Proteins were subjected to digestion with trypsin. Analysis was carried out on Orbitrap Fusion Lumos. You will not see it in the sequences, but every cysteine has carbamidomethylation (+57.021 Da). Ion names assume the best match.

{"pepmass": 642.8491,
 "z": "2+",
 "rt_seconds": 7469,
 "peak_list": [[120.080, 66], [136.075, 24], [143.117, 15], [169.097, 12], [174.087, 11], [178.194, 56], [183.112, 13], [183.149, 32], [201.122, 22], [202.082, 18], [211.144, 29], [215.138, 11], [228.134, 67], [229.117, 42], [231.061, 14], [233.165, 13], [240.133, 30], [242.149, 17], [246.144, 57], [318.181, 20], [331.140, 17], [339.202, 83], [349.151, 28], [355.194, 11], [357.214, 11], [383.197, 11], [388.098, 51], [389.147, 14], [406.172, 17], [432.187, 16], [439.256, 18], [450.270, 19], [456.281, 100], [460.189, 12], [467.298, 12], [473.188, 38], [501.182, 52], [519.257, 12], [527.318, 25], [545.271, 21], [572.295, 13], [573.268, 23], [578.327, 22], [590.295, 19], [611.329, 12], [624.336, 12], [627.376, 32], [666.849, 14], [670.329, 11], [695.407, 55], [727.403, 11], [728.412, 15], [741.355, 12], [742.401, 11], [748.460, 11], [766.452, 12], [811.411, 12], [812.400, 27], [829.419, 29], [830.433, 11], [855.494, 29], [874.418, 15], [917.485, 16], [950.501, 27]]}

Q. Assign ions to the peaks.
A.
  246.144 y2
  456.281 y4
  527.318 y5
  695.407 y7
  766.452 y8
  202.082 b2
  349.151 b3
  406.172 b4
  519.257 b5
  590.295 b6
  829.419 b9
  228.134 y2-H2O
  229.117 y2-NH3
  439.256 y4-NH3
  331.140 b3-H2O
  389.147 b4-NH3
  573.268 b6-NH3
  741.355 b8-NH3
  811.411 b9-H2O
  812.400 b9-NH3
  174.087 a2
  240.133 internal APA
  242.149 internal GLA
  318.181 internal FGL
  339.202 internal PLQ
  450.270 internal PAAPL
  578.327 internal PAAPLQ
  120.080 imm(F)

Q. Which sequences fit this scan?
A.
#1 NSFGLAPAAPLQV 0.99

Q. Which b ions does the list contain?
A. b2, b3, b4, b5, b6 and b9.